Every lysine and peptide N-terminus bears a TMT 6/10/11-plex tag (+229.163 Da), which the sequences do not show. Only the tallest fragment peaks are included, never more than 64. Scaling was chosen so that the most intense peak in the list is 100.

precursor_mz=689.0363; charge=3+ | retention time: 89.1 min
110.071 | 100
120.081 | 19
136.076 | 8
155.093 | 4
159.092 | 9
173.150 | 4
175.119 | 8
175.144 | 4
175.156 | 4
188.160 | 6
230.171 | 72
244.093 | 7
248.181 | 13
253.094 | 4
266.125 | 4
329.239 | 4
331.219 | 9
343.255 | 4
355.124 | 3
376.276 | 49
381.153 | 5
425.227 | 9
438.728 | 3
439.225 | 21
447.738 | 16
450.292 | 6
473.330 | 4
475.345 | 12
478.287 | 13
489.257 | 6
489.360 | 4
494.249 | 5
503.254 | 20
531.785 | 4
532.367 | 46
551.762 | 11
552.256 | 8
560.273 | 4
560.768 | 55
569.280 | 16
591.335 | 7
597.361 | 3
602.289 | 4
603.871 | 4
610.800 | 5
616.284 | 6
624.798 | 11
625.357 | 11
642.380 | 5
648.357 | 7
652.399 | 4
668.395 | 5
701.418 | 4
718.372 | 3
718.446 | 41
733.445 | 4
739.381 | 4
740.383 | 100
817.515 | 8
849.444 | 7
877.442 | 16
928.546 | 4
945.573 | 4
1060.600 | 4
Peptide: TFFDHQDQVWGVK, very high, 99%
Formula: C91[13C]8H143N21[15N]2O25
Calculated mass: 2064.0835 Da
Precursor error: +1.7 ppm
Intensity explained: 79%
Backbone bonds with an ion: 12 of 12
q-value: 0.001
Protein match: Superkiller complex protein 8 (SKIC8, Q9GZS3)
Residues: 269-281
Species: Homo sapiens
Measured neutral mass: 2064.087 Da
Specificity: one end was not made by the enzyme
Residues the ladder does not order: none
Peak identities: imm. H = 110.071, imm. F = 120.081, imm. W = 159.092, cleaved tag = 230.171, internal QD = 244.093, internal DH = 253.094, internal HQ = 266.125, b1 = 331.219, y1 = 376.276, internal DHQ = 381.153, b5++ = 439.225, a2 = 450.292, y2 = 475.345, b2 = 478.287, b6-H2O++ = 494.249, b6++ = 503.254, y3 = 532.367, b7-H2O++ = 551.762, b7-NH3++ = 552.256, b7++ = 560.768, a3 = 597.361, b8-NH3++ = 616.284, b8++ = 624.798, b3 = 625.357, y4-NH3 = 701.418, y4 = 718.446, b4 = 740.383, y5 = 817.515, a5 = 849.444, b5 = 877.442, y6-NH3 = 928.546, y6 = 945.573, y7 = 1060.600

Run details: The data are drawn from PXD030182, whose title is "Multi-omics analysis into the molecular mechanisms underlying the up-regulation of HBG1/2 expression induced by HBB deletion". The sample derives from Homo sapiens. Recorded for this sample: strain: HUDEP2; material: cells; mixed conditions: wild type and HBB knockout. The peptides result from digestion with trypsin. Instrument: LTQ Orbitrap; fragmentation: HCD.